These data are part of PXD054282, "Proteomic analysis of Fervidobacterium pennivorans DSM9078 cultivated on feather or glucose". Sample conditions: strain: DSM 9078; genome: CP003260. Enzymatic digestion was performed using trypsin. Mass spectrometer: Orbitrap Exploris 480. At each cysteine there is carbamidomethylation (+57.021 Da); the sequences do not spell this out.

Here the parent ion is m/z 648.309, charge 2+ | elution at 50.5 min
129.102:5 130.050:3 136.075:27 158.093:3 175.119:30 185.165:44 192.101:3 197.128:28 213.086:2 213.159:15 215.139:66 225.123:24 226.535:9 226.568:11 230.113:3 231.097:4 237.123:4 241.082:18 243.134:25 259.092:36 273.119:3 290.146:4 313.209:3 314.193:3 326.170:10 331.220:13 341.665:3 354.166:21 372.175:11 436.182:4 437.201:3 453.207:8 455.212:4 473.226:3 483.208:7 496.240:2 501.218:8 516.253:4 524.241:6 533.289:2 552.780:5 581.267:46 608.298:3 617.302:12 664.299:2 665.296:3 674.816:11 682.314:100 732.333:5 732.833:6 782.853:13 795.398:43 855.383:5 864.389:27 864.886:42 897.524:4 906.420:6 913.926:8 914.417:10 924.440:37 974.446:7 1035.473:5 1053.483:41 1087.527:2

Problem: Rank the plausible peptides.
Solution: ELEEITGAYDR [99%]

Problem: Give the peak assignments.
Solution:
y(1): 175.119
y(2): 290.146
y(3): 453.207
y(4): 524.241
y(5): 581.267
y(6): 682.314
y(6)^2+: 341.665
y(7): 795.398
y(8): 924.440
y(9): 1053.483
b(2): 243.134
b(3): 372.175
b(4): 501.218
y(1)-NH3: 158.093
y(2)-NH3: 273.119
y(3)-NH3: 436.182
y(6)-H2O: 664.299
y(9)-H2O: 1035.473
b(2)-H2O: 225.123
b(3)-H2O: 354.166
b(4)-H2O: 483.208
a(2): 215.139
a(4): 473.226
TGA internal: 230.113
EE-CO internal: 231.097
EE-H2O internal: 241.082
EE internal: 259.092
imm(Y): 136.075

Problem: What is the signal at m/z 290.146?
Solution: m/z 290.146 is assigned as y(2), that is, the last 2 residues (DR), charge 1+.

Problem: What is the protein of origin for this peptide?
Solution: CheY-like receiver domain-containing protein (Ferpe_1330, H9UD14), residues 300 to 310.

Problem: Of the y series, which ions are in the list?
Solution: y1, y2, y3, y4, y5, y6, y7, y8 and y9.